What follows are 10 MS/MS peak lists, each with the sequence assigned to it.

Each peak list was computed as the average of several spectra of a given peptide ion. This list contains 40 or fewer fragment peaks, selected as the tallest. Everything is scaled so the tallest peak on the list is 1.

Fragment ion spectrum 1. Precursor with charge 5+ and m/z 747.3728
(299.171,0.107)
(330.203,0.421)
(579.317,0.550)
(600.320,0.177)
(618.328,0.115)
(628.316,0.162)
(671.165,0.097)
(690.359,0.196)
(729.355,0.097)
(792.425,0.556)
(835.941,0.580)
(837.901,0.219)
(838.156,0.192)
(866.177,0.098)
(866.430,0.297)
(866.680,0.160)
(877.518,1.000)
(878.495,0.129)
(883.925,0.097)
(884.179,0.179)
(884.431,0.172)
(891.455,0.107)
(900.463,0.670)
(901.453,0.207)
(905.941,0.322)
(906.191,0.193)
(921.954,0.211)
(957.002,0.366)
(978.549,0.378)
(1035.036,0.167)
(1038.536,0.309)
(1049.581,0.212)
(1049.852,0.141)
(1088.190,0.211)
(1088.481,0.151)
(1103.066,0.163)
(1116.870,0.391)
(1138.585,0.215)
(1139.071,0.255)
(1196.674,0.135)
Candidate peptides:
* ISALSDNGEHFSAKAEYLESPTIDEREQEVLVR [90%]
Calculated mass: 3731.8279 Da
Intensity explained: 42%
Bonds covered: 9 of 32
Species: Escherichia coli
Order not fixed by the main ion series: I1-L4, S5-K14, P21-D24, E25-R33
Peak assignments:
579.32: y9^2
628.32: y10-NH3^2
729.36: b14^2
792.43: y13^2
835.94: y14^2
891.46: y15-H2O^2
900.46: y15^2
957.00: y16^2
1038.54: y17^2
1103.07: y18^2
1116.87: y29^3
1138.59: y19^2
1139.07: y19^2 iso1

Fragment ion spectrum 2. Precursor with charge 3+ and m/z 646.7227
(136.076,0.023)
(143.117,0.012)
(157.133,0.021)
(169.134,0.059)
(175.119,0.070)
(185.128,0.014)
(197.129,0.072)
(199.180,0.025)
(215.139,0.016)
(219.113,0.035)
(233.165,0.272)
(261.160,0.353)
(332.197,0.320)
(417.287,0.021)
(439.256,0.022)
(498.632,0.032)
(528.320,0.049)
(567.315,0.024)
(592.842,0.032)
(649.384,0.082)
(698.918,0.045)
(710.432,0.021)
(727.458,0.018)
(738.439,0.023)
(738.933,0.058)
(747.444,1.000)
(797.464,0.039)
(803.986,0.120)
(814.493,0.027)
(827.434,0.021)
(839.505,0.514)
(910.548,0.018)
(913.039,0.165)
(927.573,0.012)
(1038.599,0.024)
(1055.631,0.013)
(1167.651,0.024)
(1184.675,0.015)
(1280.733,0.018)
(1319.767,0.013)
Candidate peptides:
* IFALPVIEQISPVLSRR [99%]
Calculated mass: 1937.1462 Da
Intensity explained: 96%
Bonds covered: 12 of 16
Species: Escherichia coli
Order not fixed by the main ion series: P12-R16
Peak assignments:
157.13: AL-CO internal
169.13: PV-CO internal
175.12: y1
185.13: AL internal
197.13: PV internal
219.11: FA internal
233.17: a2
261.16: b2
332.20: b3
439.26: PVIE internal
528.32: y9^2
567.32: PVIEQ internal
592.84: y10^2
649.38: y11^2
698.92: y12^2
710.43: y6-NH3
727.46: y6
738.44: y13-H2O^2
738.93: y13-NH3^2
747.44: y13^2
797.46: y7-NH3
803.99: y14^2
814.49: y7
839.51: y15^2
910.55: y8-NH3
913.04: y16^2
927.57: y8
1038.60: y9-NH3
1055.63: y9
1167.65: y10-NH3
1184.68: y10
1280.73: y11-NH3

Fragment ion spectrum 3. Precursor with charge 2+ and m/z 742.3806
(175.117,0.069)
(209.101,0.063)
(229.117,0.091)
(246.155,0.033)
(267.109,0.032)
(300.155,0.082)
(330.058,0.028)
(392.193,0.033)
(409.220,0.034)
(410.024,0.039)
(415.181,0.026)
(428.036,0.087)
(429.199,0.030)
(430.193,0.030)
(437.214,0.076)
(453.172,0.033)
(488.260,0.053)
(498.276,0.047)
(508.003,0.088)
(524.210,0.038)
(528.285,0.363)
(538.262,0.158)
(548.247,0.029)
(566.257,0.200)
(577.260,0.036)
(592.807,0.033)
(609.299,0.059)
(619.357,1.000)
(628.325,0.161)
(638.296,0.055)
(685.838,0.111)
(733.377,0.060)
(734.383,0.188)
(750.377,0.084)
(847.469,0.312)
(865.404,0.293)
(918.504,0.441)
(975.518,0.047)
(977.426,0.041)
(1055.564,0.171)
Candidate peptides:
* IDAEHALDPIYAR [99%]
Calculated mass: 1482.7467 Da
Intensity explained: 86%
Bonds covered: 11 of 12
Species: Escherichia coli
Order not fixed by the main ion series: P9-I10
Peak assignments:
175.12: y1
209.10: HA internal
229.12: b2
246.16: y2
267.11: EH internal
300.16: b3
392.19: y3-NH3
409.22: y3
429.20: b4
437.21: HALD internal
453.17: DAEH internal
528.29: y9^2
538.26: a5
548.25: b5-H2O
566.26: b5
592.81: y10^2
619.36: y5
628.33: y11^2
685.84: y12^2
733.38: parent-H2O^2
734.38: y6
750.38: b7
847.47: y7
865.40: b8
918.50: y8
1055.56: y9

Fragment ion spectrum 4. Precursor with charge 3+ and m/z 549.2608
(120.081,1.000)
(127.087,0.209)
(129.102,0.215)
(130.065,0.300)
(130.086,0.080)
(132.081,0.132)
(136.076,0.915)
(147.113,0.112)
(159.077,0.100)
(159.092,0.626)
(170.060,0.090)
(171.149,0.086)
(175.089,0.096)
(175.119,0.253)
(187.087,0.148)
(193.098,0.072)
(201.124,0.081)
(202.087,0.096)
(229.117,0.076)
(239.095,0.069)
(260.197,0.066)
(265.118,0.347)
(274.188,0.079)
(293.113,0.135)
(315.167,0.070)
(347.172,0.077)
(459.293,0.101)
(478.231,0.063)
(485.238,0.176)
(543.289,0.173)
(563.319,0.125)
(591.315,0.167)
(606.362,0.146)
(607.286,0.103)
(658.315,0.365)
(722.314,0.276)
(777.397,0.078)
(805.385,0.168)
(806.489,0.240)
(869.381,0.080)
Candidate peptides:
* KADYIWFN[Deamidated]GEM[Oxidation]VR [99%]
Calculated mass: 1644.7606 Da
Intensity explained: 58%
Bonds covered: 8 of 12
Species: Escherichia coli
Order not fixed by the main ion series: K1-D3, G9-M11
Peak assignments:
120.08: imm. F
136.08: imm. Y
159.09: imm. W
175.12: y1
274.19: y2
315.17: b3
478.23: b4
543.29: y5-CH4SO
563.32: a5
591.32: b5
607.29: y5
658.32: y6-CH4SO
722.31: y6
777.40: b6
805.39: y7-CH4SO
869.38: y7

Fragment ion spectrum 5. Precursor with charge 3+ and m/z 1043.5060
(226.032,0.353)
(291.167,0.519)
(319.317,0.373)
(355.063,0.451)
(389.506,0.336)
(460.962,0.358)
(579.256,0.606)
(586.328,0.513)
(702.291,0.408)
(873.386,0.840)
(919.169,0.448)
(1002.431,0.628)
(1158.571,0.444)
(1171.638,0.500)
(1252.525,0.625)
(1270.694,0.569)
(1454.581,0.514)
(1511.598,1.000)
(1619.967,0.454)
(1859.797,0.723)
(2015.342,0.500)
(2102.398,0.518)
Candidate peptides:
* KAPKLENTAFAVFSLGDSSYEFFC[Carbamidomethyl]QSGK [90%]
Calculated mass: 3127.4961 Da
Intensity explained: 54%
Bonds covered: 9 of 27
Species: Escherichia coli
Order not fixed by the main ion series: K1-A11, F13-L15, D17-S18, S19-Y20, C24-Q25, S26-K28
Peak assignments:
291.17: y3
579.26: y5
586.33: b11^2
873.39: y7
1002.43: y8
1171.64: b11
1252.53: y10
1270.69: b12
1454.58: y12
1511.60: y13

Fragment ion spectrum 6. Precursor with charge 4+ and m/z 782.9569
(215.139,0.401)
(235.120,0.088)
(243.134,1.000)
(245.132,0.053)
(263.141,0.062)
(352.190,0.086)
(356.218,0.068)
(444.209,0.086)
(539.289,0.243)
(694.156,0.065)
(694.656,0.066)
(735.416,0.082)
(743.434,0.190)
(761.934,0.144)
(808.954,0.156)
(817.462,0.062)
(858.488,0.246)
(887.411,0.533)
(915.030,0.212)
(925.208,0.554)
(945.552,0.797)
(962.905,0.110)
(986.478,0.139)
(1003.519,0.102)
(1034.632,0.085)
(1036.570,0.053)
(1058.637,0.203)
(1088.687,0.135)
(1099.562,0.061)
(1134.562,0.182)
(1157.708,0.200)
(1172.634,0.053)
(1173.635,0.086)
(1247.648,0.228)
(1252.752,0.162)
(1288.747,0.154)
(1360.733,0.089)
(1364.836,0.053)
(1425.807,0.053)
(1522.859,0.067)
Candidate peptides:
* IEIPVLPLRDVVVYPHMVIPLFVGREK [90%]
Calculated mass: 3127.7984 Da
Intensity explained: 55%
Bonds covered: 9 of 26
Species: Escherichia coli
Order not fixed by the main ion series: I1-E2, P4-Y14, P20-L21, F22-K27
Peak assignments:
215.14: a2
235.12: PH internal
243.13: b2
263.14: VY internal
356.22: b3
694.16: y24^4
735.42: y6
761.93: y13^2
925.21: y24^3
945.55: y8
962.91: y25^3
1058.64: y9
1157.71: y10
1288.75: y11
1425.81: y12
1522.86: y13

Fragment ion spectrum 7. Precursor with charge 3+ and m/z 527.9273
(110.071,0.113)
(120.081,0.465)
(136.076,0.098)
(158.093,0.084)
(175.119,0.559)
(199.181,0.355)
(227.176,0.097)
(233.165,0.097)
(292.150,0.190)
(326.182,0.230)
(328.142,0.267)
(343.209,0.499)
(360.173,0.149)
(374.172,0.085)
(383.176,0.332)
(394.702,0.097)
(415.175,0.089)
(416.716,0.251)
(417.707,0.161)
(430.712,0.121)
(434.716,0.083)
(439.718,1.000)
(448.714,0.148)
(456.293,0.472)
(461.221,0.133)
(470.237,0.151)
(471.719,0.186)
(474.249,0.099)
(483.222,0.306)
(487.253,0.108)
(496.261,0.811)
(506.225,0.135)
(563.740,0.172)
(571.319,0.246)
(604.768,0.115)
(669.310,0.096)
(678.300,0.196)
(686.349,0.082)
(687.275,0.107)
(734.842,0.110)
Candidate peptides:
* ILFAGDLQDDLPAR + a potassium ion in place of a proton (+37.956 Da) (site open) [99%]
Species: Escherichia coli
Peak assignments:
120.08: imm. F
158.09: y1-NH3
175.12: y1
199.18: a2
227.18: b2
326.18: y3-NH3
343.21: y3
456.29: y4
571.32: y5
604.77: y11^2
678.30: y12^2
686.35: y6
734.84: y13^2

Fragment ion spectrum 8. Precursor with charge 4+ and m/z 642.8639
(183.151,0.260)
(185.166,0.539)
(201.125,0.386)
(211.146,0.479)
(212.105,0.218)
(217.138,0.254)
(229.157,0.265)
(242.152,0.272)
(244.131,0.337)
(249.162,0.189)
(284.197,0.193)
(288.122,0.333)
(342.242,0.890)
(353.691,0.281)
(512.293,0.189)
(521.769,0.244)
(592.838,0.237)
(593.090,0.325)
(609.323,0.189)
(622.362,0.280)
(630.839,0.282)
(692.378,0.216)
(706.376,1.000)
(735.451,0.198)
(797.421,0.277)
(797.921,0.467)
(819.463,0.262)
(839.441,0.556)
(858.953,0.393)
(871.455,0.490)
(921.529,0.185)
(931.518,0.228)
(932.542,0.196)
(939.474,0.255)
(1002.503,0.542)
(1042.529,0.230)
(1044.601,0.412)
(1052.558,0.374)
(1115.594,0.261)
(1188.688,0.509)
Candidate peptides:
* ISPWARDELAIKPGLWLYAQIK [90%]
Calculated mass: 2567.4264 Da
Intensity explained: 17%
Bonds covered: 6 of 21
Species: Escherichia coli
Order not fixed by the main ion series: I1-S2, P3-K12, P13-G14, Y18-K22
Peak assignments:
201.13: b2
512.29: b14^3
592.84: y20^4
593.09: y20^4 iso1
622.36: y5
735.45: y6
921.53: y7
1188.69: y10

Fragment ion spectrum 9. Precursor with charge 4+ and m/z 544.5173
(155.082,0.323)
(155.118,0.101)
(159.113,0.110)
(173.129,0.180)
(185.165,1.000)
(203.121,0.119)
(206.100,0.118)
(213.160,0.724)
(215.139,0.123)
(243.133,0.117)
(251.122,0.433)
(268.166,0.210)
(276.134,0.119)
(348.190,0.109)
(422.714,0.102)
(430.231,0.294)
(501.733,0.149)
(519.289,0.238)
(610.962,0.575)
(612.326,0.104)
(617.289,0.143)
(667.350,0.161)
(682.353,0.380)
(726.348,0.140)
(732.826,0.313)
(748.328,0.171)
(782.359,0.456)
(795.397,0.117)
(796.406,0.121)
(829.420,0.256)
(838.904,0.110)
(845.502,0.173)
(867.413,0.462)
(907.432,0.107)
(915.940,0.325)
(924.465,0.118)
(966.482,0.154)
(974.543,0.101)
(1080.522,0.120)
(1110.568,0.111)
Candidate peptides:
* IVMPGIVC[Carbamidomethyl]SHN[Deamidated]HFYSGLSR [90%]
Calculated mass: 2174.0401 Da
Intensity explained: 33%
Bonds covered: 5 of 18
Species: Escherichia coli
Order not fixed by the main ion series: I1-V2, M3-N11, S15-R19
Peak assignments:
185.17: a2
213.16: b2
268.17: PGI internal
519.29: y5
682.35: y6
829.42: y7
907.43: y16-H2O^2
966.48: y8

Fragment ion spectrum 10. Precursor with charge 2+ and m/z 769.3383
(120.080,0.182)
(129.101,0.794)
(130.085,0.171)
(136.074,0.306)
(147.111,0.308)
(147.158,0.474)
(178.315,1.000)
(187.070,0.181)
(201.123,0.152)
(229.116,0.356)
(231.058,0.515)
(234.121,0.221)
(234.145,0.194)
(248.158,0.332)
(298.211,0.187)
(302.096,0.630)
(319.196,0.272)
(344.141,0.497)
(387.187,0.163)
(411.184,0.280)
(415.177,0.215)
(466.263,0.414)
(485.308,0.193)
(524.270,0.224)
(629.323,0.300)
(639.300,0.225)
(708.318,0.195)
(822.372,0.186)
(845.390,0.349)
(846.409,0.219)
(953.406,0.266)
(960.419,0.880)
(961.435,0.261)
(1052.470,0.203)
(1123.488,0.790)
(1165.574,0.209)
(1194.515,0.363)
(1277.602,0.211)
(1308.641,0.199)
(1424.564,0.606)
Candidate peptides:
* IN[Deamidated]DAYDSEYFATK [99%]
Calculated mass: 1536.6620 Da
Intensity explained: 66%
Bonds covered: 11 of 12
Species: Escherichia coli
Order not fixed by the main ion series: S7-E8
Peak assignments:
120.08: imm. F
129.10: y1-H2O
130.09: y1-NH3
136.07: imm. Y
147.11: y1
187.07: DA internal
201.12: a2
229.12: b2
231.06: N[Deamidated]D internal
248.16: y2
302.10: N[Deamidated]DA internal
319.20: y3
344.14: b3
387.19: a4
415.18: b4
466.26: y4
629.32: y5
845.39: y7
960.42: y8
961.44: y8 iso1
1123.49: y9
1194.52: y10
1424.56: y12

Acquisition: The sample analysed here came from Escherichia coli. The fragments were produced by HCD.